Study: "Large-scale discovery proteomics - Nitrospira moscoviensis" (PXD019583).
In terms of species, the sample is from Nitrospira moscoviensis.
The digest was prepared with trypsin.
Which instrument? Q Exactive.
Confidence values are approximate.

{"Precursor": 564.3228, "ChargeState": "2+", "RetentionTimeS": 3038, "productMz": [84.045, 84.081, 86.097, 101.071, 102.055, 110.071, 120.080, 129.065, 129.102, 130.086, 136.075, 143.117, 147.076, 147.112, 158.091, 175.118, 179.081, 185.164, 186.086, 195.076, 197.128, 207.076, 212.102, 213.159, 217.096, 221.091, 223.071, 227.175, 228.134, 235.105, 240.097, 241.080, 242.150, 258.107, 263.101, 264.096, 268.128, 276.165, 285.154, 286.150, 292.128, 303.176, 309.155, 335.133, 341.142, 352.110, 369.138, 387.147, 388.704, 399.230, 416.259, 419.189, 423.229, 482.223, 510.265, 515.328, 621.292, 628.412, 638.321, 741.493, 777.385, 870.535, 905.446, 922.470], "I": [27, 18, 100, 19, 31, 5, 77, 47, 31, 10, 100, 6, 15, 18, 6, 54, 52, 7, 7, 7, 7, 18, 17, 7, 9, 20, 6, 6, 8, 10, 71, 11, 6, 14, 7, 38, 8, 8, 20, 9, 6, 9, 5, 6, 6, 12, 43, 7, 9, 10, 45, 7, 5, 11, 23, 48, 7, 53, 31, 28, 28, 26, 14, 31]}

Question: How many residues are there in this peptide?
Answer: The peptide has 9 residues.

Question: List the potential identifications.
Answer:
  EQELLVLQR	almost certain, 99%

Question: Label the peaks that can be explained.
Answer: [(175.118, "y1"), (303.176, "y2"), (416.259, "y3"), (515.328, "y4"), (628.412, "y5"), (741.493, "y6"), (870.535, "y7"), (258.107, "b2"), (387.147, "b3"), (158.091, "y1-NH3"), (286.150, "y2-NH3"), (399.230, "y3-NH3"), (240.097, "b2-H2O"), (241.080, "b2-NH3"), (369.138, "b3-H2O"), (482.223, "b4-H2O"), (102.055, "a1"), (185.164, "LV-CO internal"), (213.159, "LV internal"), (227.175, "LL internal"), (242.150, "LQ internal"), (84.045, "Imm-E-H2O"), (86.097, "Imm-L/I"), (101.071, "Imm-Q")]